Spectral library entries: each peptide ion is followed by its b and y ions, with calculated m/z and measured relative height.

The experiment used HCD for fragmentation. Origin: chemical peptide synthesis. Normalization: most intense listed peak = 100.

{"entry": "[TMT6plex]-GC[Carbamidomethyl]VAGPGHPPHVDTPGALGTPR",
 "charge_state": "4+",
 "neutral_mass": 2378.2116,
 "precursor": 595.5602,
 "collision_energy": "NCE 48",
 "mzs": [175.119,272.172,287.192,373.219,384.722,430.241,447.222,483.245,504.252,531.771,543.325,546.291,614.362,617.328,648.827,671.383,674.349,768.436,771.402,828.424,869.484,965.482,984.511,1083.579],
 "intensities": [23,23,15,3,2,39,100,18,2,4,18,77,12,44,5,36,57,23,4,36,10,13,6,3],
 "annotation": ["y1","y2","b1","y3","y8 2+","y4","b2","b8 2+","b13 3+","b9 2+","y5","b3","y6","b4","b11 2+","y7","b5","y8","b6","b7","y9","b8","y10","y11"]}

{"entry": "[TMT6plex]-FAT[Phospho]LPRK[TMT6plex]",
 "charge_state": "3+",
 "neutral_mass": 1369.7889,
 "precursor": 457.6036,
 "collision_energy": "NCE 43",
 "mzs": [315.218,371.760,376.276,377.239,448.276,629.430],
 "intensities": [16,12,100,73,79,5],
 "annotation": ["y3 2+","y4 2+","y1","b1","b2","y3"]}

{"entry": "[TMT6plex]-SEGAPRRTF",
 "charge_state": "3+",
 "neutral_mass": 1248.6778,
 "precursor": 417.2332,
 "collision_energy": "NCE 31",
 "mzs": [166.086,267.134,317.202,338.698,402.727,414.232,423.235,446.245,467.249,492.283,503.266,542.807,574.303,676.389],
 "intensities": [6,2,7,3,35,4,6,38,3,3,100,1,25,1],
 "annotation": ["y1","y2","b1","y5 2+","y7 2+","b6 2+","y3","b2","y8 2+","b7 2+","b3","b8 2+","b4","y5"]}

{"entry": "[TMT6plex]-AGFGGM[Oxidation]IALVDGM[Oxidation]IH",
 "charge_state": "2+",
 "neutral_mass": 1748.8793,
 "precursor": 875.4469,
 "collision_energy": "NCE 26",
 "mzs": [156.077,269.161,301.207,358.229,416.196,473.218,505.297,562.319,588.245,623.302,687.313,766.376,800.397,871.434,879.460,950.497,984.518,1063.581,1162.649,1277.676,1334.698,1449.687,1481.733,1594.817],
 "intensities": [100,32,9,3,4,46,8,3,27,4,11,8,9,7,12,20,3,22,23,26,5,3,9,13],
 "annotation": ["y1","y2","b1","b2","y3","y4","b3","b4","y5","y12 2+","y6","b6","y7","y8","b7","b8","y9","b9","b10","b11","b12","y14","b13","b14"]}

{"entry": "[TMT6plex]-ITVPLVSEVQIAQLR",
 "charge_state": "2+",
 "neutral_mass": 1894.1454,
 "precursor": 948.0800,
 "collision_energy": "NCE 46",
 "mzs": [175.119,288.203,343.254,416.262,444.302,487.299,543.370,600.383,640.423,728.441,827.510,852.576,939.608,956.552,1043.584,1068.650,1142.653,1167.719,1255.737,1352.790,1451.858,1552.906],
 "intensities": [35,8,93,3,100,9,44,6,3,5,12,6,3,3,7,4,4,1,2,16,2,2],
 "annotation": ["y1","y2","b1","y3","b2","y4","b3","y5","b4","y6","y7","b6","b7","y8","y9","b8","y10","b9","y11","y12","y13","y14"]}